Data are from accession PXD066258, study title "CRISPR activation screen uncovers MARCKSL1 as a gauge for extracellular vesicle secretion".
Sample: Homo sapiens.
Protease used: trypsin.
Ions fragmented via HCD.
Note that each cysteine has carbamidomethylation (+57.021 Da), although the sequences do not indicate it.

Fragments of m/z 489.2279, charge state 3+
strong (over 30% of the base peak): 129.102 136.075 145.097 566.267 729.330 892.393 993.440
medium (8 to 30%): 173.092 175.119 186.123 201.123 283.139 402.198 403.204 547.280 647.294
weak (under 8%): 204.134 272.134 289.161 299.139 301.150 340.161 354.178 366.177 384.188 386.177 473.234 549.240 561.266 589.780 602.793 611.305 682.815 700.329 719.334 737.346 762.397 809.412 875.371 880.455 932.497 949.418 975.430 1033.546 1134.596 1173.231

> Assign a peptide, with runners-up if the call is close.
TADGKTYYYNNR
Match confidence: high, 99%
Other contenders: none found

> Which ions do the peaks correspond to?
- y1, 175.119
- y2, 289.161
- y3, 403.204
- y4, 566.267
- y5, 729.330
- y6, 892.393
- y7, 993.440
- y8²⁺, 561.266
- y9²⁺, 589.780
- y10²⁺, 647.294
- y11²⁺, 682.815
- b2, 173.092
- b5, 473.234
- b7, 737.346
- y2-NH3, 272.134
- y3-NH3, 386.177
- y4-NH3, 549.240
- y6-NH3, 875.371
- y7-H2O, 975.430
- b7-H2O, 719.334
- a2, 145.097
- GK internal, 186.123
- DGK internal, 301.150
- DGKT internal, 402.198
- imm(Y), 136.075

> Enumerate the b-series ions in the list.
b2, b5 and b7.

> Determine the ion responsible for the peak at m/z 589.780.
For m/z 589.780, the assignment is y9²⁺: the last 9 residues (GKTYYYNNR), charge 2+.